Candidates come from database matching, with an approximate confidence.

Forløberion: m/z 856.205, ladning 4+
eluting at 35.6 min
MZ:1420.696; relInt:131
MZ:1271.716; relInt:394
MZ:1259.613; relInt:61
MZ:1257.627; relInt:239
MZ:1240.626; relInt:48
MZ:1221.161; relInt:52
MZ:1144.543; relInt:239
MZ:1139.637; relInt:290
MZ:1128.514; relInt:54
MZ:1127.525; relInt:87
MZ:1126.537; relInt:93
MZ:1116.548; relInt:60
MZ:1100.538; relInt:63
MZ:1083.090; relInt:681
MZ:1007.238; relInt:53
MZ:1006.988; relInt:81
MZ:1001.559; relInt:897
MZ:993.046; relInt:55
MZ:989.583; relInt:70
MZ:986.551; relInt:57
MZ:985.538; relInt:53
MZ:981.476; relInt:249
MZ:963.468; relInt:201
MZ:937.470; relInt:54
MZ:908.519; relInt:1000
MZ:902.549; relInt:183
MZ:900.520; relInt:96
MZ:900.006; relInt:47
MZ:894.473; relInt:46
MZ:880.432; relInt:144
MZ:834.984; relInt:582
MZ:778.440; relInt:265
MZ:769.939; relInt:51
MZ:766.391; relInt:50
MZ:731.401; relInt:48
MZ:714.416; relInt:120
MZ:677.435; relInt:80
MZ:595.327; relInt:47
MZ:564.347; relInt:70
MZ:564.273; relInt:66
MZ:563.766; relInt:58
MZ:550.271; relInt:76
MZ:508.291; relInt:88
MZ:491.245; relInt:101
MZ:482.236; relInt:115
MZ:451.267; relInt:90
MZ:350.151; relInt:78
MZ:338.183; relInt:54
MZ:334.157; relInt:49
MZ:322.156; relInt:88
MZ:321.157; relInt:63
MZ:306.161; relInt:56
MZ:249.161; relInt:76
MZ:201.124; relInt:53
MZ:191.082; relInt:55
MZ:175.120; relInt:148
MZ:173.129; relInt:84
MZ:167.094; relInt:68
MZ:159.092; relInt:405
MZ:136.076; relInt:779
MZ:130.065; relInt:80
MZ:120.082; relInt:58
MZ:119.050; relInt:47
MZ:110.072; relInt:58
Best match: SLLH[Carbamidomethyl]SNGNTYLYWFLQRPGQSPQLLIYR
Match confidence: 65%
Lower-ranked matches: [Carbamidomethyl]-SLLHSNGNTYLYWFLQRPGQSPQLLIYR (10%); other (25%)
The fragments leave the site open.
Ions assigned (top candidate):
m/z 110.07: imm(H)
m/z 120.08: imm(F)
m/z 136.08: imm(Y)
m/z 159.09: imm(W)
m/z 173.13: a2
m/z 175.12: y1
m/z 201.12: b2
m/z 306.16: internal-WF-CO
m/z 321.16: y2-NH3
m/z 322.16: internal-YW-CO
m/z 334.16: internal-WF
m/z 338.18: y2
m/z 350.15: internal-YW
m/z 451.27: y3
m/z 482.24: b9-H2O^2
m/z 491.25: b9^2
m/z 508.29: b4
m/z 563.77: b10-H2O^2
m/z 564.27: b10-H2O^2 M+1
m/z 564.35: y4
m/z 595.33: b5
m/z 677.44: y5
m/z 714.42: y12^2
m/z 766.39: b7
m/z 769.94: y13-NH3^2
m/z 778.44: y13^2
m/z 834.98: y14^2
m/z 880.43: b8
m/z 900.01: y15-NH3^2
m/z 902.55: y7
m/z 908.52: y15^2
m/z 963.47: b9-H2O
m/z 981.48: b9
m/z 989.58: y8
m/z 993.05: y16-NH3^2
m/z 1001.56: y16^2
m/z 1083.09: y17^2
m/z 1116.55: a10
m/z 1126.54: b10-H2O
m/z 1127.53: b10-NH3
m/z 1139.64: y18^2
m/z 1144.54: b10
m/z 1221.16: y19^2
m/z 1257.63: b11
m/z 1271.72: y11
m/z 1420.70: b12

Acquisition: Proteins were cut into peptides with trypsin. Spectra were acquired by HCD fragmentation; the instrument was Orbitrap Fusion Lumos.